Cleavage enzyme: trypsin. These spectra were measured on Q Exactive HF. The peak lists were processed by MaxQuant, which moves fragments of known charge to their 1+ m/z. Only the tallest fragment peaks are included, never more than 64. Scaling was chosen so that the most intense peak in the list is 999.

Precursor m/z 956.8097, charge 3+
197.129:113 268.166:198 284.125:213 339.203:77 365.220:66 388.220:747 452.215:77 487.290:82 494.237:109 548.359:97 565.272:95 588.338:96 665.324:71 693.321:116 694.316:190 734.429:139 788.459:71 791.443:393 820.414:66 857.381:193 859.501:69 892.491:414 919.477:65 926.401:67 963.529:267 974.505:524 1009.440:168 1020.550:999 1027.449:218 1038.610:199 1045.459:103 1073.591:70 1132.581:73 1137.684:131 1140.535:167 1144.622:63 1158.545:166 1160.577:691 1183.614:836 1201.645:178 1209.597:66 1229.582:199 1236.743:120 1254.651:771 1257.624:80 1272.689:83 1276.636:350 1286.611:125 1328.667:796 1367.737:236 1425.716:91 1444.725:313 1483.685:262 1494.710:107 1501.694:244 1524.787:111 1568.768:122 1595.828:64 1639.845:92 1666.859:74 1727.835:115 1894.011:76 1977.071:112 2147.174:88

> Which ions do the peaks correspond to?
y4	548.359
y5²⁺	339.203
y7	791.443
y8	892.491
y9	963.529
y10	1020.550
y11	1183.614
y12	1254.651
y13	1367.737
y16	1639.845
b5	494.237
b6	565.272
b7	694.316
b8	857.381
b10	1045.459
b11	1158.545
b12	1229.582
b13	1286.611
b15	1501.694
b9-H2O	926.401
b10-H2O	1027.449
b11-H2O	1140.535
b15-H2O	1483.685

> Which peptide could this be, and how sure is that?
- GADHLAEYSTIAGNTLAYGATGGELFLR (99%)

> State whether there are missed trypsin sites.
None.

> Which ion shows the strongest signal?
m/z 1020.550: y10, the last 10 residues (GATGGELFLR), charge 1+.

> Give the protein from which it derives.
Glutamate synthase (NADPH) large chain (gltB1, A0ABY3ZAX9), residues 1363 to 1390.